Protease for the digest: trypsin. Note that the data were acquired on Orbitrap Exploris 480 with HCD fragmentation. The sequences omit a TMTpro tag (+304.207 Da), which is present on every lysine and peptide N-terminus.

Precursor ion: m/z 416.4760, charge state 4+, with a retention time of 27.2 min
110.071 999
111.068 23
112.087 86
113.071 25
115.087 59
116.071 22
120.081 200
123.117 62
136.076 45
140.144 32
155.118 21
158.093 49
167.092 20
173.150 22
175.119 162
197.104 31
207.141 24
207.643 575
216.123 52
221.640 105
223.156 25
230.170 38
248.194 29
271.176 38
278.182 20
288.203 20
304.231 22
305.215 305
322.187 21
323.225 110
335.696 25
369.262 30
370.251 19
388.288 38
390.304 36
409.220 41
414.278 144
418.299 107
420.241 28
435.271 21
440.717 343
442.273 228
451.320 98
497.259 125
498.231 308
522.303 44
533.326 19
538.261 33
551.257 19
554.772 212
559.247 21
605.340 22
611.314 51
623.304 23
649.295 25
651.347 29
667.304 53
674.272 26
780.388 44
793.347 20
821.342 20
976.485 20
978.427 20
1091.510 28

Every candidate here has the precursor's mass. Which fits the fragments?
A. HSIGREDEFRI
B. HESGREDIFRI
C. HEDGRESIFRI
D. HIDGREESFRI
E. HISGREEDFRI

Result: D, HIDGREESFRI.

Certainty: secure
Fragment ions:
288.203 y2
435.271 y3
522.303 y4
651.347 y5
780.388 y6
497.259 y8++
554.772 y9++
611.314 y10++
442.273 b1
221.640 b1++
278.182 b2++
335.696 b3++
271.176 y2-NH3
976.485 y8-NH3
1091.510 y9-NH3
414.278 a1
110.071 Imm-H
112.087 Imm-R-NH3
120.081 Imm-F
305.215 tag ion